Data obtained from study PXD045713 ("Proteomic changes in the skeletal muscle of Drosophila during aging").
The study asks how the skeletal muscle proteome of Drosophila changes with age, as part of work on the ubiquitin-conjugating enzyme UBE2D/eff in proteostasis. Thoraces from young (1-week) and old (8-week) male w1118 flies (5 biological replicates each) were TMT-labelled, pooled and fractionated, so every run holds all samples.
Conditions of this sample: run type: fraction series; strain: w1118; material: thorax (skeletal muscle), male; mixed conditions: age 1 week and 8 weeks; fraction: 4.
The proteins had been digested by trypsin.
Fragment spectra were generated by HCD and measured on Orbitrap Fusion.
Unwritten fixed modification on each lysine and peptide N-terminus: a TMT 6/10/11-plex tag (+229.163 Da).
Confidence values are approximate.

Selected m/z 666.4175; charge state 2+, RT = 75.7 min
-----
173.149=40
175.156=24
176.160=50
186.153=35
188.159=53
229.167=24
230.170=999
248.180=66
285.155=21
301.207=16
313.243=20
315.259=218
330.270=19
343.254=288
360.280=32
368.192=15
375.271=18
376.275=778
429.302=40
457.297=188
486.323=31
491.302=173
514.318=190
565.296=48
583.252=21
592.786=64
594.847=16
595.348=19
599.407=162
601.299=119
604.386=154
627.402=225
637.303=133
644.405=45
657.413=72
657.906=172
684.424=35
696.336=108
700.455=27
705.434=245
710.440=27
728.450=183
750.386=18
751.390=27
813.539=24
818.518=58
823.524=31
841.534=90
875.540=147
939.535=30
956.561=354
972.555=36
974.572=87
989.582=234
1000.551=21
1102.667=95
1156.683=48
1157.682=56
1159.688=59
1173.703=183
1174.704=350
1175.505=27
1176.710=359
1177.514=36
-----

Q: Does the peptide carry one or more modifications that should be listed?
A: The answer is no.

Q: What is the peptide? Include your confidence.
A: {"LNGLTLDK": "secure"}

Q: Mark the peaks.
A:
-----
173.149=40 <unassigned>
175.156=24 <unassigned>
176.160=50 <unassigned>
186.153=35 <unassigned>
188.159=53 <unassigned>
229.167=24 <unassigned>
230.170=999 <cleaved tag>
248.180=66 <unassigned>
285.155=21 <int. NGL>
301.207=16 <unassigned>
313.243=20 <unassigned>
315.259=218 <a1>
330.270=19 <unassigned>
343.254=288 <b1>
360.280=32 <unassigned>
368.192=15 <unassigned>
375.271=18 <unassigned>
376.275=778 <y1>
429.302=40 <a2>
457.297=188 <b2>
486.323=31 <a3>
491.302=173 <y2>
514.318=190 <b3>
565.296=48 <unassigned>
583.252=21 <unassigned>
592.786=64 <unassigned>
594.847=16 <unassigned>
595.348=19 <unassigned>
599.407=162 <a4>
601.299=119 <unassigned>
604.386=154 <y3>
627.402=225 <b4>
637.303=133 <unassigned>
644.405=45 <unassigned>
657.413=72 <precursor-H2O^2>
657.906=172 <precursor-NH3^2>
684.424=35 <unassigned>
696.336=108 <unassigned>
700.455=27 <a5>
705.434=245 <y4>
710.440=27 <b5-H2O>
728.450=183 <b5>
750.386=18 <unassigned>
751.390=27 <unassigned>
813.539=24 <a6>
818.518=58 <y5>
823.524=31 <b6-H2O>
841.534=90 <b6>
875.540=147 <y6>
939.535=30 <b7-NH3>
956.561=354 <b7>
972.555=36 <y7-NH3>
974.572=87 <unassigned>
989.582=234 <y7>
1000.551=21 <unassigned>
1102.667=95 <unassigned>
1156.683=48 <unassigned>
1157.682=56 <unassigned>
1159.688=59 <unassigned>
1173.703=183 <unassigned>
1174.704=350 <unassigned>
1175.505=27 <unassigned>
1176.710=359 <unassigned>
1177.514=36 <unassigned>
-----

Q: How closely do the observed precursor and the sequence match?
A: From the calculated m/z, 666.4186, an error of -1.6 ppm follows.

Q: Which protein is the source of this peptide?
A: LD37516p (Dmel\CG11771, Q9VC06), residues 181 to 188.

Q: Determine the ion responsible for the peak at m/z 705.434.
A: The identity of the m/z 705.434 peak is y4: the last 4 residues (TLDK), charge 1+.